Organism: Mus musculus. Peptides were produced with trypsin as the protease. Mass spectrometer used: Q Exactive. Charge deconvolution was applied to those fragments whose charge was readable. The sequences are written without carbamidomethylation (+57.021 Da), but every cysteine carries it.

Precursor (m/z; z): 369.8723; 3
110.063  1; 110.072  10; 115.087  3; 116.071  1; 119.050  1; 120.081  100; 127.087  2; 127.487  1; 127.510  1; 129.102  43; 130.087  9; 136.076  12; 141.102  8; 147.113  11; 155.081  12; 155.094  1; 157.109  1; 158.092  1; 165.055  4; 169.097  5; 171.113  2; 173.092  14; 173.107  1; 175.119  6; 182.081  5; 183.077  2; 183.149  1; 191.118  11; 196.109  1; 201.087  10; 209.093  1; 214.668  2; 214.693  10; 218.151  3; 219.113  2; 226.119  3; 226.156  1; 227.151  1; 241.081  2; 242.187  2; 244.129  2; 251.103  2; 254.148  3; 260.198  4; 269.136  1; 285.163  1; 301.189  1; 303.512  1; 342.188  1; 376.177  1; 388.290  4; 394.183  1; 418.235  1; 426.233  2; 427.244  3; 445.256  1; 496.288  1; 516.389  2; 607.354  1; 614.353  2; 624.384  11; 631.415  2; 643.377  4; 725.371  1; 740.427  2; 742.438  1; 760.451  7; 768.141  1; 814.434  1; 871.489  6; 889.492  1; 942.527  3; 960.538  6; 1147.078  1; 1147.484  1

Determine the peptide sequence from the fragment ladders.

Precursor: m/z 369.8723; charge: 3+; neutral mass: 1106.595 Da.

y-ion series, C-terminus onward, starting at 19.018 (water plus a proton):
y1 147.113: +128.095 = K
y2 260.198: +113.085 = L/I
y3 388.290: +128.092 = K
y4 516.389: +128.099 = K
y5 631.415: +115.026 = D
y6 760.451: +129.036 = E
y7 889.492: +129.041 = E
y8 960.538: +71.046 = A
Between the last y ion and the whole peptide (MH+): 147.06 = F

The match is FAEEDKKLK (calculated mass 1106.597 Da). The steps do not tell L from I, so the letters chosen there are not shown by the ladders.

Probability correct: 0.99
Fragment assignments:
y_1: 147.113
y_2: 260.198
y_3: 388.290
y_4: 516.389
y_5: 631.415
y_6: 760.451
y_7: 889.492
y_7++: 445.256
y_8: 960.538
b_2: 219.113
y_1-H2O: 129.102
y_1-NH3: 130.087
y_2-H2O: 242.187
y_6-H2O: 742.438
y_7-H2O: 871.489
y_8-H2O: 942.527
a_2: 191.118
AE-CO internal: 173.092
AE-H2O internal: 183.077
AE internal: 201.087
DK internal: 244.129
immonium F: 120.081